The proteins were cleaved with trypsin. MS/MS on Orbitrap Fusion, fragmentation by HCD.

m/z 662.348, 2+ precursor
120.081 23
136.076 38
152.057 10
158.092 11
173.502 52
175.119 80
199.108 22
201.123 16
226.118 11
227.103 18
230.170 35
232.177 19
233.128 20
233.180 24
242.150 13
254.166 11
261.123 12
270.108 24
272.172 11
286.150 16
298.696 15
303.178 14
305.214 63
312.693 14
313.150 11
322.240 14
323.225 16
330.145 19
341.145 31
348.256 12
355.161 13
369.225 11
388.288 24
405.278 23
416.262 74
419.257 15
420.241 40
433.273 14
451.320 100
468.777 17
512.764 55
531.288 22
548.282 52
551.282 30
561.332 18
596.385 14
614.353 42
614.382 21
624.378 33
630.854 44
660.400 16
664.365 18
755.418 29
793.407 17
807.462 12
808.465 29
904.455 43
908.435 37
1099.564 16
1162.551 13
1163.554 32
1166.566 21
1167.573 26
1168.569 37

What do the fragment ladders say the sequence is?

The precursor ion at m/z 662.348 carries charge 2+, so its neutral mass is 1322.681 Da.

The y ions, taken from the C-terminus, build up from water plus a proton (19.018):
y1 175.119: +156.101 = R
y2 303.178: +128.059 = Q
y3 416.262: +113.084 = L/I
y4 531.288: +115.026 = D
y ion 904.455: +373.167 = an unassigned stretch
Step from the final y ion to the whole peptide (MH+): 419.23 = D with the terminal +304.21

Reading from the N-terminal end, the b series starts at a proton (1.007):
b1 420.241: +419.234 = D with the terminal +304.21
b2 551.282: +131.041 = M
b3 664.365: +113.083 = L/I
b4 793.407: +129.042 = E
b5 908.435: +115.028 = D
Gap between the last b ion and the whole peptide (MH+, less water): 397.24 = an unassigned stretch

We match the spectrum to [TMTpro]-DMIEDIQR, calculated mass 1322.682 Da. Telling L from I takes more than these masses.

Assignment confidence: firm
Matched peaks: 175.119 y1; 416.262 y3; 305.214 intact tag; 904.455 y7; 420.241 b1; 908.435 b5; 551.282 b2; 531.288 y4; 664.365 b3; 793.407 b4; 286.150 y2-NH3; 303.178 y2; 158.092 y1-NH3